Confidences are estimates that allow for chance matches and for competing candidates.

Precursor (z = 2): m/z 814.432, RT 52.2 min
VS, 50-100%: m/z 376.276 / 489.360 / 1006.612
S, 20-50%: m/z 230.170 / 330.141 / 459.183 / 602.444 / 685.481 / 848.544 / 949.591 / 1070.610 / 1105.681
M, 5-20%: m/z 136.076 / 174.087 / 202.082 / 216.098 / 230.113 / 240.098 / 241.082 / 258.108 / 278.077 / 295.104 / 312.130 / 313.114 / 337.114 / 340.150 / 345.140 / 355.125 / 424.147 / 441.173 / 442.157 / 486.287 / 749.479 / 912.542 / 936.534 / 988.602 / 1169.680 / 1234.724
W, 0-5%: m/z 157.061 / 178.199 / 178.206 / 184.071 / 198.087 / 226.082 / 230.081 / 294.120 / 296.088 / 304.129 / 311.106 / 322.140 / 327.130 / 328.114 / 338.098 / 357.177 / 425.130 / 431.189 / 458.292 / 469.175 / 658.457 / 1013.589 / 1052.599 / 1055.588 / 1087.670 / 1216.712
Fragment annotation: 376.28 y1 +K(tmt); 489.36 y2 +L; 602.44 y3 +L; 749.48 y4 +M(ox); 912.54 y5 +Y; 1013.59 y6 +T; 1070.61 y7 +G; 1169.68 y8 +V; 202.08 b2 +NS; 330.14 b3 +Q; 459.18 b4 +E; 685.48 y4-CH4SO; 848.54 y5-CH4SO; 949.59 y6-CH4SO; 1006.61 y7-CH4SO; 1052.60 y7-H2O; 1105.68 y8-CH4SO; 1234.72 y9-CH4SO; 184.07 b2-H2O; 312.13 b3-H2O; 313.11 b3-NH3; 441.17 b4-H2O; 442.16 b4-NH3; 174.09 a2; 431.19 a4; 198.09 int. SQ-H2O; 216.10 int. SQ; 230.11 int. QE-CO; 240.10 int. QE-H2O; 258.11 int. QE; 304.13 int. GTY-H2O; 311.11 int. YM(ox); 322.14 int. GTY; 327.13 int. SQE-H2O; 345.14 int. SQE; 357.18 int. QEV; 469.18 int. GTYM(ox); 136.08 immonium Y; 230.17 tag ion
Ranked matches: {"NSQEVGTYM(ox)LLK(tmt)": 0.99}
Modifications: oxidation on M9 and a TMT 6/10/11-plex tag on K12
Chemical formula: C68[13C]4H119N16[15N]O23S
Share of listed intensity explained: 85%
Bonds covered: 10 of 11
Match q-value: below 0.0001
From protein: Alanine--glyoxylate aminotransferase 2, mitochondrial (Agxt2, Q3UEG6)
Observed mass: 1626.849 Da
Order not shown by the fragments: N1-S2

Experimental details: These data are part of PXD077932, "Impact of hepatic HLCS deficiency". Taxonomy: Mus musculus. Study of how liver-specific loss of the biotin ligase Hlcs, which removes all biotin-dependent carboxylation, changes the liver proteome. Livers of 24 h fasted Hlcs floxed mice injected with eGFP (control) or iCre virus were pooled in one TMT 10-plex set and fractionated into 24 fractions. The sample: run type: fraction series; material: liver; genotype: Hlcs floxed; time: 24 h fasted; tmt mix: eGFP-injected control and iCre-injected Hlcs liver knockout; fraction: 16. Protease: trypsin. How were the spectra acquired? On Orbitrap Fusion Lumos, using HCD.